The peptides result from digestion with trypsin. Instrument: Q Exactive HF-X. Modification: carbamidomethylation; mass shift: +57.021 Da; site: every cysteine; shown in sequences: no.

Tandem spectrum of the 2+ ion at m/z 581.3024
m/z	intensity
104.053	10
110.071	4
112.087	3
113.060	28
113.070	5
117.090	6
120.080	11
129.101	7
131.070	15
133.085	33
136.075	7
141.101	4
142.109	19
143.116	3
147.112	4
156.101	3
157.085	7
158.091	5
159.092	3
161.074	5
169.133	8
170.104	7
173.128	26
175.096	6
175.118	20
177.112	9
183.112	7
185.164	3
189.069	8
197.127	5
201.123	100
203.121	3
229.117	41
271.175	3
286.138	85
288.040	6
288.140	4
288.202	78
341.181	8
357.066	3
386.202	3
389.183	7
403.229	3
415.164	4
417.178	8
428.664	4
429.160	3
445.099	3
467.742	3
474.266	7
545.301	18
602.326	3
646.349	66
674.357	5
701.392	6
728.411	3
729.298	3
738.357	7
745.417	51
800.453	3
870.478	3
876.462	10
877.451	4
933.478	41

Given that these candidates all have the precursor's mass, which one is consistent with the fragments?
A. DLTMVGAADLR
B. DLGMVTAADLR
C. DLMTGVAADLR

Selected: B, DLGMVTAADLR.

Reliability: near certain, 99%
Peaks accounted for: y1 +R 175.118 | y2 +L 288.202 | y3 +D 403.229 | y4 +A 474.266 | y5 +A 545.301 | y6 +T 646.349 | y7 +V 745.417 | y8 +M 876.462 | y9 +G 933.478 | b2 +DL 229.117 | b3 +G 286.138 | b4 +M 417.178 | y1-NH3 158.091 | y2-NH3 271.175 | y3-NH3 386.202 | a2 201.123 | a4 389.183 | int GM-CO 161.074 | int GM 189.069 | imm M 104.053 | imm R-NH3 112.087